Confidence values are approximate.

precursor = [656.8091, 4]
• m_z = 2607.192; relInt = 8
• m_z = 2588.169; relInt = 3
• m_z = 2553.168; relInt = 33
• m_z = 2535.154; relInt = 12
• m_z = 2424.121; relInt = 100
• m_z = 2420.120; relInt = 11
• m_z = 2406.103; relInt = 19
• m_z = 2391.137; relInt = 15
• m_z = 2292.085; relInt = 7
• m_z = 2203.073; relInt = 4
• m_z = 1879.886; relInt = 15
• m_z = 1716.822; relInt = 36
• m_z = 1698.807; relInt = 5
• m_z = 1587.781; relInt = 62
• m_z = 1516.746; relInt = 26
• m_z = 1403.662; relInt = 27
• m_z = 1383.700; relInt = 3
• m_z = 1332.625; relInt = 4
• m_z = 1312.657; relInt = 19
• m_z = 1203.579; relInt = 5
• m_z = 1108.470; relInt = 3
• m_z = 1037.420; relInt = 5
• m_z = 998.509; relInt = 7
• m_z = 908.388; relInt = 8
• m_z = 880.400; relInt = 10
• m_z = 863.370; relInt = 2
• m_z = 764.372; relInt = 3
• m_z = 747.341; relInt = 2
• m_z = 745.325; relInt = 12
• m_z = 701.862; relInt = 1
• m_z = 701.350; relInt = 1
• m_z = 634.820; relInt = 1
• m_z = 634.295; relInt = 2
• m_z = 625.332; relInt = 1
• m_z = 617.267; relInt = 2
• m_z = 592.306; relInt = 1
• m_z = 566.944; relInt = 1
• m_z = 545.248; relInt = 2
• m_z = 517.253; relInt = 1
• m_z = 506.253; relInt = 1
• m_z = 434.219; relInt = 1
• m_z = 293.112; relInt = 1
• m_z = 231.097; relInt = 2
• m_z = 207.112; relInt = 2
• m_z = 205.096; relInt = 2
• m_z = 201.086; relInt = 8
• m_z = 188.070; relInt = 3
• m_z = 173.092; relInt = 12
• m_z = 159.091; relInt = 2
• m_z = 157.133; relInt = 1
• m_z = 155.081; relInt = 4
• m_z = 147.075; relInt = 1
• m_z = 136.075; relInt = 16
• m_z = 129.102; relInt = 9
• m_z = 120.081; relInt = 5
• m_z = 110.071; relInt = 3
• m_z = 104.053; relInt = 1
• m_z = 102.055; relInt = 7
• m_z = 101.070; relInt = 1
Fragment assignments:
- 101.070: immonium Q
- 102.055: immonium E
- 104.053: immonium M
- 136.075: immonium Y
- 159.091: immonium W
- 173.092: a2
- 201.086: b2
- 205.096: y1
- 293.112: internal YE
- 506.253: y12^3
- 545.248: internal MREQ
- 617.267: b5
- 745.325: b6
- 880.400: a7
- 908.388: b7
- 1108.470: b9
- 1203.579: y9
- 1332.625: y10
- 1403.662: y11
- 1516.746: y12
- 1587.781: y13
- 1698.807: y14-18
- 1716.822: y14
- 1879.886: y15
- 2406.103: y19-18
- 2420.120: b20
- 2424.121: y19
- 2535.154: y20-18
- 2553.168: y20
Peptide: AEMREQYEALAEKNRRDAEEW
How sure: 99%
Mods: none
Calculated mass: 2623.2085 Da
Explained intensity: 79%
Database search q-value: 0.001
Protein: Keratin, type I cytoskeletal 13 (Krt13, P08730)
Residues: 267-287
Protein's organism: Mus musculus
Precursor neutral mass: 2623.207 Da
Stretches of unproven order: M3-E5, K13-E20

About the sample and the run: Source organism: Mus musculus. The sample: extract: 80% acetonitrile supernatant, HLB solid phase extraction, reduced and alkylated peptides. No protease was added before measurement. Acquisition instrument: Q Exactive.